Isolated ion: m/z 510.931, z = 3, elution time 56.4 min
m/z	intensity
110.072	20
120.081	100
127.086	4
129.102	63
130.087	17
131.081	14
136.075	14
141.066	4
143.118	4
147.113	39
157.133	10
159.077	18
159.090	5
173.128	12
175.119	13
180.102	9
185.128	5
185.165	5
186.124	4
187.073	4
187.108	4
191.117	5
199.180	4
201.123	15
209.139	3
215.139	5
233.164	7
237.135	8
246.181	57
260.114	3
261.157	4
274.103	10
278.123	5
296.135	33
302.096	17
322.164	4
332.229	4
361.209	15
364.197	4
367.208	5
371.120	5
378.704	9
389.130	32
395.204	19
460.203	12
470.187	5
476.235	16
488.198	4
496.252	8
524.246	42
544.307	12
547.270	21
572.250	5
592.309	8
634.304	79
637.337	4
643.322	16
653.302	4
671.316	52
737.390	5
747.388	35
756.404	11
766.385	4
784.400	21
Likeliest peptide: GTHVEFILSADDVK
Probability correct: 0.99
Modifications: none | Backbone bonds with an ion: 12 of 13 | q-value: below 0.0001 | Measured neutral mass: 1529.771 Da | Order not shown by the fragments: G1-T2
Annotated peaks:
mz,ion
120.081,imm. F
634.304,y6
129.102,y1-H2O
246.181,y2
671.316,b6
524.246,b5
147.113,y1
747.388,y7
296.135,b3
389.130,internal-SADD
784.400,b7
547.270,y5
110.072,imm. H
395.204,b4
159.077,b2
130.087,y1-NH3
302.096,internal-ADD
643.322,a6
476.235,y4
361.209,y3
201.123,internal-LS
131.081,a2
173.128,internal-LS-CO
756.404,a7
274.103,internal-SAD
496.252,a5
237.135,internal-HV
278.123,b3-H2O
367.208,a4
141.066,b2-H2O
187.073,internal-AD
766.385,b7-H2O
653.302,b6-H2O
209.139,internal-HV-CO

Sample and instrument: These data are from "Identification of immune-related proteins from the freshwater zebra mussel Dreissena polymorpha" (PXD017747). In terms of species, the sample is from Dreissena polymorpha. The proteins were cleaved with trypsin. Spectrometer: Q Exactive HF.